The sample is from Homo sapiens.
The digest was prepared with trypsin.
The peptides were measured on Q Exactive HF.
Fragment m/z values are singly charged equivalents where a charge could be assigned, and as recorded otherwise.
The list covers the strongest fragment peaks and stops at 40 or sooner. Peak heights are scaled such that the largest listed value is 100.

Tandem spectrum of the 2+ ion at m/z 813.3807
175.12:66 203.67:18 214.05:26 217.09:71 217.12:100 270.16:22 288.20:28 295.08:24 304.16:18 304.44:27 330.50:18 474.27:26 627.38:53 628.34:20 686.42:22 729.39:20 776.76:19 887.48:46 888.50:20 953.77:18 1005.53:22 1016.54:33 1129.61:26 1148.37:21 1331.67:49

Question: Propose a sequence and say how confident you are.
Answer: M(+15.99)M(+15.99)SDLESNIVAVER (99%)

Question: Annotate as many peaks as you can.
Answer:
y1: 175.12
y2: 304.16
y4: 474.27
y6: 686.42
y8: 887.48
y9: 1016.54
y10: 1129.61
y12: 1331.67
b2: 295.08

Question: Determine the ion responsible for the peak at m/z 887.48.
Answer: For m/z 887.48, the assignment is y8: the last 8 residues (SNIVAVER), charge 1+.